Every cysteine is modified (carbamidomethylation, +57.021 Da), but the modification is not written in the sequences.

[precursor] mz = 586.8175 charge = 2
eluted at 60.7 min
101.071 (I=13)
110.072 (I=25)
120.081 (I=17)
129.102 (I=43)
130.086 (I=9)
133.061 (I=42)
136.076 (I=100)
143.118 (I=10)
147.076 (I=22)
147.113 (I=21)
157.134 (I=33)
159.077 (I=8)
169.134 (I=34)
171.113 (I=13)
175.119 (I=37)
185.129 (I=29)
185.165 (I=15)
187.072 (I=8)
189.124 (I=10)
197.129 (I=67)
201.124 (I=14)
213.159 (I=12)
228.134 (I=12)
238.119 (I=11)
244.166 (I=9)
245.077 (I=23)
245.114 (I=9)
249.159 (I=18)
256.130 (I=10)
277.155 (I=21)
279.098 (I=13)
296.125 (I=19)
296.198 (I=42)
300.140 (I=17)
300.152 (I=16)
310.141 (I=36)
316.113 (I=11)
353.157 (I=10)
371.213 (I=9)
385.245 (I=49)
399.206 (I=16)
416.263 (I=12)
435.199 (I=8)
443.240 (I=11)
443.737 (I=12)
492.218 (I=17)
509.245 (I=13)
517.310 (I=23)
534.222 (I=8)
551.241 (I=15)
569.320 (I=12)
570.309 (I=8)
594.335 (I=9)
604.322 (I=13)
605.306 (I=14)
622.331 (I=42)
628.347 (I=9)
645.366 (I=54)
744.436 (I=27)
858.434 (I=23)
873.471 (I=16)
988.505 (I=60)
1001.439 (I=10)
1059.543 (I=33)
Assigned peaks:
101.071,Imm-Q
157.134,a2
175.119,y1
185.129,b2
300.152,b3
316.113,int. ADE
416.263,y4
517.310,y5
628.347,y6-NH3
645.366,y6
744.436,y7
873.471,y8
988.505,y9
1059.543,y10
Best candidate: IADEVQTGLAR
Conf.: 0.99
Alternative assignments: none in contention
Formula: C49H85N15O18; Intensity explained: 27%; From protein: Ornithine aminotransferase (DPMN_067559, A0A9D3YVH1); Location: 256-266; Neutral mass: 1171.620 Da; Stretches of unproven order: G8-A10

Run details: Species of origin: Dreissena rostriformis bugensis. Recorded for this sample: material: digestive gland. Digestion was done with trypsin. MS used: Q Exactive HF-X.